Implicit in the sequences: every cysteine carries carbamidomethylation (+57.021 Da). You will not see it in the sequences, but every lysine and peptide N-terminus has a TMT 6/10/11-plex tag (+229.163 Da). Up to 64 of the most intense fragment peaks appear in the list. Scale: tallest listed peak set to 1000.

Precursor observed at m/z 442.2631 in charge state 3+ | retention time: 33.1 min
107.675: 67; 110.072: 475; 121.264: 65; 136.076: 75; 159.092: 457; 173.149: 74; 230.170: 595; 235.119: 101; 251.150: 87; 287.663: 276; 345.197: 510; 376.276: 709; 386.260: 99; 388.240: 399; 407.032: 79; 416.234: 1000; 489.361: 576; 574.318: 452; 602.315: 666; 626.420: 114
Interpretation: DAWPHLK (prob. 99%)
Formula: C57[13C]8H99N13[15N]2O14 | Calculated mass: 1323.7705 Da | Explained intensity: 89% | Bonds covered: 6 of 6 | Order not fixed by the main ion series: none
Labelled peaks:
* 110.072 = H immonium
* 159.092 = W immonium
* 230.170 = cleaved tag
* 235.119 = internal PH
* 251.150 = internal HL
* 345.197 = b1
* 376.276 = y1
* 388.240 = a2
* 416.234 = b2
* 489.361 = y2
* 574.318 = a3
* 602.315 = b3
* 626.420 = y3

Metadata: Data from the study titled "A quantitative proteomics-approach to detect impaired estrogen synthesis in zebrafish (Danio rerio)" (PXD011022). Organism of origin: Danio rerio. Recorded for this sample: material: liver; time: 21 days exposure. The sample was digested using trypsin. Instrument for these spectra: Q Exactive.